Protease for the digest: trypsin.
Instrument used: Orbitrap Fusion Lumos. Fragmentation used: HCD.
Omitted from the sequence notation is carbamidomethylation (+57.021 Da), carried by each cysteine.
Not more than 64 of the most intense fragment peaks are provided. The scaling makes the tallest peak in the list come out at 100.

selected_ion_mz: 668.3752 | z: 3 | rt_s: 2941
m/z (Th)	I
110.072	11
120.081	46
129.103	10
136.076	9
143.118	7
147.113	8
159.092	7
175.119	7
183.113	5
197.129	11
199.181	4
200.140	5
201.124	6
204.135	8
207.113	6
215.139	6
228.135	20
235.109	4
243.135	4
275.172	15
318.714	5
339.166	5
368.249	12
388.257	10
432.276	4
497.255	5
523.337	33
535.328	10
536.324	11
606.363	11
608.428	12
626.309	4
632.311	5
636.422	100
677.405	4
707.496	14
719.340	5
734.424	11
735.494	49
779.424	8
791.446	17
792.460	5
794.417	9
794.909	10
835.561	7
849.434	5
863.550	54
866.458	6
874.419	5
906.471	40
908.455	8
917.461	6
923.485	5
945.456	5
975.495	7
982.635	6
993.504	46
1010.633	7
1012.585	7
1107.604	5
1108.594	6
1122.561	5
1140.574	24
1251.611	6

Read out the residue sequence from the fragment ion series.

The 3+ precursor ion, m/z 668.3752, has neutral mass 2002.104 Da.

y ladder, read from the C-terminal end, beginning with water plus a proton (19.018):
y1 147.113: +128.095 = K
y2 204.135: +57.022 = G
y3 275.172: +71.037 = A
y4 388.257: +113.085 = L/I
y5 535.328: +147.071 = F
y6 606.363: +71.035 = A
y7 677.405: +71.042 = A
y8 734.424: +57.019 = G
y9 791.446: +57.022 = G
y10 906.471: +115.025 = a mass that would fit D
y11 993.504: +87.033 = S
y12 1140.574: +147.070 = F
From the end of the y ladder to the whole peptide (MH+): 862.54 = a gap that this step does not resolve

Here is the b series, read from the N-terminus and starting from a proton (1.007):
b ion 523.337: +522.330 = a gap that this step does not resolve
b ion 636.422: +113.085 = L/I
b ion 735.494: +99.072 = V
b ion 863.550: +128.056 = Q

Sequence with mass gaps: [522.330]LVQFS[115.025]GGAAFLAGK. L stands for leucine or isoleucine, which have the same mass.

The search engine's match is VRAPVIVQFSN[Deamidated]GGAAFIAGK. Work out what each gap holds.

- VRAPV: calculated 522.328, observed 522.330
- N[Deamidated]: calculated 115.027, observed 115.025
The peptide's calculated mass is 2002.100 Da.

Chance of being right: 99%
Matched peaks: 120.081: immonium F, 129.103: y1-H2O, 147.113: y1, 197.129: int. PV, 200.140: int. VQ-CO, 204.135: y2, 207.113: int. FS-CO, 228.135: int. VQ, 235.109: int. FS, 275.172: y3, 318.714: b6²⁺, 368.249: b7²⁺, 388.257: y4, 432.276: b8²⁺, 497.255: y11²⁺, 523.337: b5, 535.328: y5, 606.363: y6, 608.428: a6, 626.309: y13-NH3²⁺, 636.422: b6, 677.405: y7, 707.496: a7, 734.424: y8, 735.494: b7, 791.446: y9, 863.550: b8, 906.471: y10, 975.495: y11-H2O, 993.504: y11, 1122.561: y12-H2O, 1140.574: y12, 1251.611: y13-NH3